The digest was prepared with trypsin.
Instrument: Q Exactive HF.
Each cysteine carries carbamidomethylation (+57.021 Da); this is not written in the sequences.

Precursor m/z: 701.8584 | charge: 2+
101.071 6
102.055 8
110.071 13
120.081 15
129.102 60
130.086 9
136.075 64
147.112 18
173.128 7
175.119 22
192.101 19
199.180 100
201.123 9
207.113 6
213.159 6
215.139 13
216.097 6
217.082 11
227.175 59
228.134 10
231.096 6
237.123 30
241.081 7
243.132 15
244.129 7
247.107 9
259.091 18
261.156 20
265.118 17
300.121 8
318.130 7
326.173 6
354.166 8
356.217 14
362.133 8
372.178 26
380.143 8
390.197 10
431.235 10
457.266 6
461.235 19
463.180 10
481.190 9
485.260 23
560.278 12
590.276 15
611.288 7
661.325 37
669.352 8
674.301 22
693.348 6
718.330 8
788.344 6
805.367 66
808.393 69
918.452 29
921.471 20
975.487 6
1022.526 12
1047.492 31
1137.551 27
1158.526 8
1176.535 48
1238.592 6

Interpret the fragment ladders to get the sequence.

Converting the precursor at m/z 701.8584 (2+) to neutral mass gives 1401.702 Da.

y ions in order from the C-terminus, measured from water plus a proton (19.018):
y1 147.112: +128.094 = K
y2 261.156: +114.044 = N
y3 390.197: +129.041 = E
y4 461.235: +71.038 = A
y5 590.276: +129.041 = E
y6 718.330: +128.054 = Q
y7 805.367: +87.037 = S
y8 918.452: +113.085 = L/I
y9 1047.492: +129.040 = E
y10 1176.535: +129.043 = E
Mass difference, last y ion to MH+: 226.17 = tentatively L/I + L/I

b-ion ladder, read starting at the N-terminus, from a single proton (1.007):
b2 227.175: +226.168 = tentatively L/I + L/I
b3 356.217: +129.042 = E
b4 485.260: +129.043 = E

The steps fix [gap 226.168]EELSQEAENK, where a mass stands for residues that they leave open. Read L as L or I.

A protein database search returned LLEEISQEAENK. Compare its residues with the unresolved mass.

226.168 = LL (calculated 226.168)
The peptide's calculated mass is 1401.699 Da.

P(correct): 99%
Fragment matches:
  101.071 imm(Q)
  102.055 imm(E)
  129.102 y1-H2O
  130.086 y1-NH3
  147.112 y1
  173.128 internal IS-CO
  199.180 a2
  201.123 internal IS
  215.139 internal LE-CO
  216.097 internal SQ
  227.175 b2
  231.096 internal EE-CO
  241.081 internal EE-H2O
  243.132 internal LE
  244.129 y2-NH3
  259.091 internal EE
  261.156 y2
  354.166 internal LEE-H2O
  356.217 b3
  372.178 internal LEE
  390.197 y3
  457.266 a4
  461.235 y4
  485.260 b4
  590.276 y5
  693.348 parent-NH3^2+
  718.330 y6
  788.344 y7-NH3
  805.367 y7
  918.452 y8
  1047.492 y9
  1158.526 y10-H2O
  1176.535 y10
  1238.592 b11-H2O